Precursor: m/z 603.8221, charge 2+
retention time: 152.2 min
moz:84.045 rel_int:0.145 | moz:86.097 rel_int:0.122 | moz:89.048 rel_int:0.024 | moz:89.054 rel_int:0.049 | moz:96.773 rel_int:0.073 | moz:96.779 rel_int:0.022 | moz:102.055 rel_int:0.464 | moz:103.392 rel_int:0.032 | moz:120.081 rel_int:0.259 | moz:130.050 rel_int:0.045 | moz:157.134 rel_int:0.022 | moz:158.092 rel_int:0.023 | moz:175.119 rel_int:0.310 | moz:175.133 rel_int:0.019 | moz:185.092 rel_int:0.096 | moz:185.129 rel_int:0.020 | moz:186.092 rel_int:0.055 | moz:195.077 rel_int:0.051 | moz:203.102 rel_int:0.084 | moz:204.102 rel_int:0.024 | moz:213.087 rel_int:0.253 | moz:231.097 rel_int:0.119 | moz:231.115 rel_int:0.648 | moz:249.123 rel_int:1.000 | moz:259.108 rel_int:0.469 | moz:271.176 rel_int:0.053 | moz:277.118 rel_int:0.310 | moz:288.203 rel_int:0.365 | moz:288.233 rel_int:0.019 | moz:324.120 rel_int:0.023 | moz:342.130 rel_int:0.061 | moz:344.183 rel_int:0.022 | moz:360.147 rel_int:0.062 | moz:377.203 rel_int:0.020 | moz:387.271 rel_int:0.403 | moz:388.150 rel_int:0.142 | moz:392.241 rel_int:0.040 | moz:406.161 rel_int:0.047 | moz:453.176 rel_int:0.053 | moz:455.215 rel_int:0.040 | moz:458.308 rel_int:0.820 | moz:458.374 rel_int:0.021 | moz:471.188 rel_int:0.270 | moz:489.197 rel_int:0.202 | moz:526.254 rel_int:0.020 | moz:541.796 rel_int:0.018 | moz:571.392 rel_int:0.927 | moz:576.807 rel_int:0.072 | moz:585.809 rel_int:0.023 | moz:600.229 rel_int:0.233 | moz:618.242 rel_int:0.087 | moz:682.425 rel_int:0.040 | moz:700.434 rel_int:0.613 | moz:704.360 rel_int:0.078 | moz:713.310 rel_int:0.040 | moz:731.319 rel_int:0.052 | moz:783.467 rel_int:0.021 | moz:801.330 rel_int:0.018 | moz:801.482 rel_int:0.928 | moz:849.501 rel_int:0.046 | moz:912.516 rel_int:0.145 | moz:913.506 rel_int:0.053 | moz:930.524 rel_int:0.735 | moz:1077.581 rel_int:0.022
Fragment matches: 175.119 y1 +R | 288.203 y2 +I | 387.271 y3 +V | 458.308 y4 +A | 571.392 y5 +L | 700.434 y6 +E | 801.482 y7 +T | 930.524 y8 +E | 277.118 b2 +EF | 406.161 b3 +E | 158.092 y1-NH3 | 271.176 y2-NH3 | 682.425 y6-H2O | 783.467 y7-H2O | 392.241 y7-H2O²⁺ | 912.516 y8-H2O | 913.506 y8-NH3 | 259.108 b2-H2O | 388.150 b3-H2O | 489.197 b4-H2O | 618.242 b5-H2O | 731.319 b6-H2O | 102.055 a1 | 249.123 a2 | 157.134 internal LA-CO | 185.129 internal LA | 203.102 internal ET-CO | 213.087 internal ET-H2O | 231.097 internal ET | 344.183 internal TEL | 84.045 Imm-E-H2O | 86.097 Imm-L/I | 120.081 Imm-F
Peptide call: EFETELAVIR (prob. 0.99)
Monoisotopic mass: 1205.6292 Da | Mass error: +0.4 ppm | Bond coverage: 8 of 9 | Observed mass: 1205.630 Da

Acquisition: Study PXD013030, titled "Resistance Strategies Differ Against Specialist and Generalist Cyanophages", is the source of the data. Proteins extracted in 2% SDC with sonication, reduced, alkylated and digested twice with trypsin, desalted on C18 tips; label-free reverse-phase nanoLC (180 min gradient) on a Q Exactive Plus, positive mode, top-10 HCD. The sample: organism: Synechococcus; treatment: cyanophage infection. The proteins underwent trypsin digestion. Precursors were fragmented using HCD.